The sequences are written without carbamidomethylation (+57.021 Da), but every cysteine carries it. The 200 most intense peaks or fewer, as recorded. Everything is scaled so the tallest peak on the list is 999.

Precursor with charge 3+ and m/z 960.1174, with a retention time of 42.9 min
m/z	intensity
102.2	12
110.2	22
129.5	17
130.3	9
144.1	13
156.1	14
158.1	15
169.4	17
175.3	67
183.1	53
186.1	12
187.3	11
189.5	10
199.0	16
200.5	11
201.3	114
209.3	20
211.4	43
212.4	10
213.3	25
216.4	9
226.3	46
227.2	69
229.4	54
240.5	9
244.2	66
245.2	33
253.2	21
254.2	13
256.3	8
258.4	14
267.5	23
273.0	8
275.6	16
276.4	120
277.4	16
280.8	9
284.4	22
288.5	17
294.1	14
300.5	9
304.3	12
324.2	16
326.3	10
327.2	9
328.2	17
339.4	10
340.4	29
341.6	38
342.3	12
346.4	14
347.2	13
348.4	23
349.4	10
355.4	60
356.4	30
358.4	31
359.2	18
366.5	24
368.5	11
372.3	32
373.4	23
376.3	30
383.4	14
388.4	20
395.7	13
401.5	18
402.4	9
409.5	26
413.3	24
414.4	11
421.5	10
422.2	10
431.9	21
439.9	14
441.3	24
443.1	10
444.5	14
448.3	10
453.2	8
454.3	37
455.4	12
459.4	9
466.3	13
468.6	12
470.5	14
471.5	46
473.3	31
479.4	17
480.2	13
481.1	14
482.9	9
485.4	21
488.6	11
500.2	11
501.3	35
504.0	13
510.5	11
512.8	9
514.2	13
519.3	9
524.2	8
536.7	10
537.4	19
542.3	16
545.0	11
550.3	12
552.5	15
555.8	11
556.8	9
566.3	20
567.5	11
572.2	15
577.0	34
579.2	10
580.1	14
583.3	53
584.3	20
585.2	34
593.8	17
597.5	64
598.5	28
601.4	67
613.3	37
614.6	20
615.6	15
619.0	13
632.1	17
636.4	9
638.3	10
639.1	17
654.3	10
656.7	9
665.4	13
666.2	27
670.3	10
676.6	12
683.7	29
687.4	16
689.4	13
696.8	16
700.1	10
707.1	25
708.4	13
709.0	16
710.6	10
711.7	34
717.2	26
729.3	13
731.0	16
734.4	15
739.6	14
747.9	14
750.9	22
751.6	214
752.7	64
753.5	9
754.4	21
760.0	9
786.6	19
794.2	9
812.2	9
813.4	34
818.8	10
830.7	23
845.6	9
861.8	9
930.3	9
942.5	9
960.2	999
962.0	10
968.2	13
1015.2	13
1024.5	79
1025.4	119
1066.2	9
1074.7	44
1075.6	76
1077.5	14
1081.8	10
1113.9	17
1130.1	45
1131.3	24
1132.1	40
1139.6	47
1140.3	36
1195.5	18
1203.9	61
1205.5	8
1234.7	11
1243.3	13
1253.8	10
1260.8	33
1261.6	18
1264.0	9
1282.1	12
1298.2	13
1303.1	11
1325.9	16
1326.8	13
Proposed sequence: EVENEQTPVSEPEEEKGSQ[Deamidated]PGPPVER
Probability correct: 80%
Neutral mass: 2877.330 Da
Assigned peaks: 102.2 is a1, 175.3 is y1, 201.3 is a2, 304.3 is y2, 358.4 is b3, 454.3 is b4-H2O, 455.4 is b4-H2O M+1, 577.0 is y11²⁺, 597.5 is y5, 598.5 is y5 M+1, 601.4 is b5, 751.6 is y7, 752.7 is y7 M+1, 1025.4 is y19²⁺, 1075.6 is y20²⁺, 1261.6 is y23²⁺

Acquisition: The sample was sourced from Mus musculus. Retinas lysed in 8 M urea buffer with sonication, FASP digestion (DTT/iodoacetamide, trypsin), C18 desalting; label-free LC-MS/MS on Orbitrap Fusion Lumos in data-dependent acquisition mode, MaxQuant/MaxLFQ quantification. Sample conditions: material: retina; genotype: RhoP23H/WT heterozygous; health: retinitis pigmentosa model (autosomal dominant). Enzyme: trypsin. The peptide ions were fragmented by HCD; the mass spectrometer was Orbitrap Fusion Lumos. Expect fragment mass errors of up to 0.5 m/z.